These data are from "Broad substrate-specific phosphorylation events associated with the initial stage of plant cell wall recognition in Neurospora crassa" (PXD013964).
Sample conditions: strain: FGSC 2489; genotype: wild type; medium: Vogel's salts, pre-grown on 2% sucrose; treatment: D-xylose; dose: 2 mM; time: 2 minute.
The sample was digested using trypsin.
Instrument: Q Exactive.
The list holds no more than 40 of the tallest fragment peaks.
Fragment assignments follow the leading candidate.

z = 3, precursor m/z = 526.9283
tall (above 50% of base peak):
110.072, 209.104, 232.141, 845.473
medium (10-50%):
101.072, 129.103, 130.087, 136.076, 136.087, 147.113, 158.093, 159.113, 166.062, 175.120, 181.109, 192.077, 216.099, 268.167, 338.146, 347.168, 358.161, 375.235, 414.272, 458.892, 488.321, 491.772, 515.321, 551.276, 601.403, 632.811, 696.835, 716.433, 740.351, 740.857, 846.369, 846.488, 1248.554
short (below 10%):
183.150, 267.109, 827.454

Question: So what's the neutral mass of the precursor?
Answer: Subtract 1.00728 from the m/z and multiply the result by 3: 1577.763 Da.

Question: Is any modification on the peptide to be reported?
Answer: Yes, report carbamidomethylation on C9.

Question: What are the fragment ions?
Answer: y1 175.120, y2 232.141, y3 347.168, y7 846.369, y9++ 551.276, y10++ 632.811, y11++ 696.835, y12++ 740.351, y1-NH3 158.093, a2 159.113, Imm-Q 101.072, Imm-Y 136.076, y12++ iso1 740.857

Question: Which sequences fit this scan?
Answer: VSQYVRPIC[Carbamidomethyl]EDGR
Reliability: very high
Alternatives: none in contention

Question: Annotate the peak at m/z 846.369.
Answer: m/z 846.369 is labelled y7, which refers to the last 7 residues (PICEDGR), charge 1+.